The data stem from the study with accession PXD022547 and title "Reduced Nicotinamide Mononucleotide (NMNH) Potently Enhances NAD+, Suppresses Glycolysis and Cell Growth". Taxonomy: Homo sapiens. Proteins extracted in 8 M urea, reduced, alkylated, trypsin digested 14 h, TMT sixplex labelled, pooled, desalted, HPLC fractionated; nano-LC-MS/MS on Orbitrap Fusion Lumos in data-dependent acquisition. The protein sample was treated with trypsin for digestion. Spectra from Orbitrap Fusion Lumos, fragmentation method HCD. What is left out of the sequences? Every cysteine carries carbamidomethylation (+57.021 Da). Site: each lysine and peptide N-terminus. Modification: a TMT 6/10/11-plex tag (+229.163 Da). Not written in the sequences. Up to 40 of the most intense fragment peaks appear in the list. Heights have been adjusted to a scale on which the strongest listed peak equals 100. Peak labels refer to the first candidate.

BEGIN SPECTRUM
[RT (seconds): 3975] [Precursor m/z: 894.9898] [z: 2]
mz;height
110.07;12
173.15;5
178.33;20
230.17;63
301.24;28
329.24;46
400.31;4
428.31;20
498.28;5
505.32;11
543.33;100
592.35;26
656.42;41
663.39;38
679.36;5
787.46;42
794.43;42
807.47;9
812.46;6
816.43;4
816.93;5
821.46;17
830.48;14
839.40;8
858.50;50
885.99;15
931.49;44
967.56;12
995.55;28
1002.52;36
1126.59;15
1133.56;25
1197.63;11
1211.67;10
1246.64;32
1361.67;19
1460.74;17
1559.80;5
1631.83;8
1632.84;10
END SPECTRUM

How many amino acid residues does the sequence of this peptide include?
Number of residues: 12.

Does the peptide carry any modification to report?
No, none.

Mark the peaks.
110.07 [imm H], 230.17 [whole tag], 301.24 [a1], 329.24 [b1], 400.31 [a2], 428.31 [b2], 498.28 [b7(2+)], 505.32 [y2], 543.33 [b3], 592.35 [y3], 656.42 [b4], 663.39 [y4], 787.46 [b5], 794.43 [y5], 812.46 [b11-18(2+)], 821.46 [b11(2+)], 858.50 [b6], 885.99 [prec-18(2+)], 931.49 [y6], 967.56 [a7], 995.55 [b7], 1002.52 [y7], 1126.59 [b8], 1133.56 [y8], 1197.63 [b9], 1246.64 [y9], 1361.67 [y10], 1460.74 [y11]

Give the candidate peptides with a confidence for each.
VVDLMAHMASKE, 99%

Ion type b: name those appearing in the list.
b1, b2, b3, b4, b5, b6, b7, b8, b9 and b11.